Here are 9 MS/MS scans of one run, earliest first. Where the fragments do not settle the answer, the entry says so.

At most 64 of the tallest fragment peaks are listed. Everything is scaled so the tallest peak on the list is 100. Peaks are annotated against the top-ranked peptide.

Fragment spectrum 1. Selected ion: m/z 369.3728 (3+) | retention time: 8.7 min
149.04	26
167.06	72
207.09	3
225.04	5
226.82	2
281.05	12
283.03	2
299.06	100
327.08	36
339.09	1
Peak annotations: no ion series assigned
Top hit: none found

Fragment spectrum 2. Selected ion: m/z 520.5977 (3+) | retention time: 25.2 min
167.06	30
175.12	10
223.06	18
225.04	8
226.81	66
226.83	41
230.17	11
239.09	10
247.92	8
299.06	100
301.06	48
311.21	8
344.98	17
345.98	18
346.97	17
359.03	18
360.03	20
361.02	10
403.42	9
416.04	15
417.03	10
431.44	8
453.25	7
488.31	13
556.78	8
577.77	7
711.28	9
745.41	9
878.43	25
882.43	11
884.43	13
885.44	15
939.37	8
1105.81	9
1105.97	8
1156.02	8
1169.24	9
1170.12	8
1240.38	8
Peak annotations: no ion series assigned
Top hit: unassigned

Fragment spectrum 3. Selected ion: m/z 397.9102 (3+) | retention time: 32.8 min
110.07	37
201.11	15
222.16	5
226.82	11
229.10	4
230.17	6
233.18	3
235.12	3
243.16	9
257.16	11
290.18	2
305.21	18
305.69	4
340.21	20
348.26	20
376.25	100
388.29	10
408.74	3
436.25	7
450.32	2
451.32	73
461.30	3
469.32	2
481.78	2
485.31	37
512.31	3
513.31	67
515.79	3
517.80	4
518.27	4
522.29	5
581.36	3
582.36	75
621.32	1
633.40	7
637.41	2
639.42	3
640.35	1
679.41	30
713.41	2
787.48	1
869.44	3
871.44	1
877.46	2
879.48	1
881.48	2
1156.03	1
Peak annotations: no ion series assigned
Top hit: unassigned

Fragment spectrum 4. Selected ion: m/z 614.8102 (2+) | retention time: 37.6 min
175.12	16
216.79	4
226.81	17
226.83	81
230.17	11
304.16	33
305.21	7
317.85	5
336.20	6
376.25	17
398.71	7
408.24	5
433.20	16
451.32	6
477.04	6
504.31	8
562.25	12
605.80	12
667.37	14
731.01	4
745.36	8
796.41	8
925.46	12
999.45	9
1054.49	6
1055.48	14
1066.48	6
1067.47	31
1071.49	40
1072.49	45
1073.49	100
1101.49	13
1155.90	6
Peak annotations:
175.12 y1+
304.16 y2+
305.21 tag ion
376.25 b1+
433.20 y3+
605.80 parent-H2O++
796.41 b5+
925.46 b6+
Top hit: (tmtpro)-ADAFSEER
Probability: 65%
Also possible: another sequence or form, 35%

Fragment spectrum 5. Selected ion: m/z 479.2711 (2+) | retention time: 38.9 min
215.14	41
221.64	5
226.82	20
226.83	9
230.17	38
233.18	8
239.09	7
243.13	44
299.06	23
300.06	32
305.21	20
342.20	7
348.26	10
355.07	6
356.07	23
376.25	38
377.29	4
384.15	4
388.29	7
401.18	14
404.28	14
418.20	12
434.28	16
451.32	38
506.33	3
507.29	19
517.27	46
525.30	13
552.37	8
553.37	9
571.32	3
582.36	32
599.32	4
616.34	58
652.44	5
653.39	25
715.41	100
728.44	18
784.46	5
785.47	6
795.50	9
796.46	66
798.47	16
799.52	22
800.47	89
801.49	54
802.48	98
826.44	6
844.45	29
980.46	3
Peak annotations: no ion series assigned
Top hit: unidentified

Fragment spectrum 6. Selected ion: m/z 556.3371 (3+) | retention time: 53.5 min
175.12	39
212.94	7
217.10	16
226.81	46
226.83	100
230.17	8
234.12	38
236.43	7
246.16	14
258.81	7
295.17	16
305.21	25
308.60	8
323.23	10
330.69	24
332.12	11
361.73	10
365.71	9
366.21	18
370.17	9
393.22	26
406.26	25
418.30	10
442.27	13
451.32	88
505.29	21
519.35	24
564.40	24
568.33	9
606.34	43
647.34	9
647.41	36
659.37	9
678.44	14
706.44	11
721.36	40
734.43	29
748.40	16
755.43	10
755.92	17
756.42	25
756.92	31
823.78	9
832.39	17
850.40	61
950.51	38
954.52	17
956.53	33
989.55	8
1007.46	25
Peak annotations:
305.21 tag ion
370.17 internal PSAN
406.26 b1+
451.32 y1+
519.35 b2+
564.40 y2+
647.41 b3+
678.44 y3+
706.44 a4+
734.43 b4+
Top hit: (tmtpro)-TLQSPSANIK(tmtpro)
Probability: 95%
Modifications: a TMTpro tag on the N-terminus and a TMTpro tag on K10 | Calculated mass: 1665.9911 Da | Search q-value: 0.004 | Species: Bdellovibrio bacteriovorus | Residues whose order the peaks leave open: P5-A7

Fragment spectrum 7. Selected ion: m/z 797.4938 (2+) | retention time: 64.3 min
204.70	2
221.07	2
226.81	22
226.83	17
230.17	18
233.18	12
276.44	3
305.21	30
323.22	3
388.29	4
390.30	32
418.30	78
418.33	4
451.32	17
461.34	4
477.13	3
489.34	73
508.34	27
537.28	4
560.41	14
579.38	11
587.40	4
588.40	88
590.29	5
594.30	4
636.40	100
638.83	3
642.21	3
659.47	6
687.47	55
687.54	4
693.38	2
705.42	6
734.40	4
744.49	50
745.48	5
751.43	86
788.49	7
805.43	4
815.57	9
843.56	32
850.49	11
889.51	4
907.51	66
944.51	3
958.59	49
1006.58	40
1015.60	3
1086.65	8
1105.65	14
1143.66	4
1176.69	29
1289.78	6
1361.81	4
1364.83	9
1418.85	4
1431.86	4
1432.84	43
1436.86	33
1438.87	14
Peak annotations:
305.21 tag ion
390.30 a1+
418.30 b1+
451.32 y1+
461.34 a2+
489.34 b2+
579.38 y2+
636.40 y3+
788.49 b5+
958.59 b7+
1015.60 b8+
1105.65 y8+
1143.66 b9+
1176.69 y9+
Top hit: (tmtpro)-IALDAGLGQK(tmtpro)
Probability: 75%
Also possible: another sequence or form, 25%

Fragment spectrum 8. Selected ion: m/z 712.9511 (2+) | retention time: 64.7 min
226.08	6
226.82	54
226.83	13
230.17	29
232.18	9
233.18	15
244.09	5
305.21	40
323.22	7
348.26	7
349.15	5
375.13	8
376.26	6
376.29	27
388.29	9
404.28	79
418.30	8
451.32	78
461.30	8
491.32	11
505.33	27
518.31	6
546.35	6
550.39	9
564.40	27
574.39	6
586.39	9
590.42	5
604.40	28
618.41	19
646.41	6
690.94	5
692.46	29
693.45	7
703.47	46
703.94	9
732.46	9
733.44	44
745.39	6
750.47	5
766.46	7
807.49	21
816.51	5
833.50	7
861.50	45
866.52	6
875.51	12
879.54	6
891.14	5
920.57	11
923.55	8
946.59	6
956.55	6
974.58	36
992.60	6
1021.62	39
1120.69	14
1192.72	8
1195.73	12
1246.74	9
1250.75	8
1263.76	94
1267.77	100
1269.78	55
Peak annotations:
305.21 tag ion
376.29 a1+
404.28 b1+
451.32 y1+
505.33 b2+
564.40 y2+
590.42 a3+
618.41 b3+
703.94 parent-H2O++
732.46 b4+
807.49 y4+
833.50 a5+
861.50 b5+
920.57 y5+
946.59 a6+
974.58 b6+
1021.62 y6+
Top hit: (tmtpro)-VTLNEIK(tmtpro)
Probability: 80%
Also possible: another sequence or form, 20%

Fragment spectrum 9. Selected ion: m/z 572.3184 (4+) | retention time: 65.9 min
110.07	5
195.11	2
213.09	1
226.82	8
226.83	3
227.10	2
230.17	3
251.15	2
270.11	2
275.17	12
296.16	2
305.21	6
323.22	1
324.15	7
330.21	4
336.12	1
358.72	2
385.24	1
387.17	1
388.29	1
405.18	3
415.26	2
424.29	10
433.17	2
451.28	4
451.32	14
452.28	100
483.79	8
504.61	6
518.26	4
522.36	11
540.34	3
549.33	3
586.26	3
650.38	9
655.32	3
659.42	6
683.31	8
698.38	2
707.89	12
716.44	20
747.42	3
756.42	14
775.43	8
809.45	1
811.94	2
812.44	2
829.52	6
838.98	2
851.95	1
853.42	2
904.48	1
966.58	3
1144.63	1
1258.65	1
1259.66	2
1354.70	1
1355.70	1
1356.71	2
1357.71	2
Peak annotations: no ion series assigned
Top hit: no peptide assigned

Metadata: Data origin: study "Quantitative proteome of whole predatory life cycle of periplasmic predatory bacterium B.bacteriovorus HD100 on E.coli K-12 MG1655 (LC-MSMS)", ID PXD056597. Sample source (organism): Bdellovibrio bacteriovorus HD100. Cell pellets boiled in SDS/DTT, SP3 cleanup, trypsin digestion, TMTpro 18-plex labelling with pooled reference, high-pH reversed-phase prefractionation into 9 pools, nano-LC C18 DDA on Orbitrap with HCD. Sample details: strain: HD100 and K-12 MG1655; material: cell pellet; genotype: wild type; medium: Ca/HEPES buffer. Proteolysis was carried out with trypsin. Measurements were performed with Orbitrap Fusion Lumos as the instrument.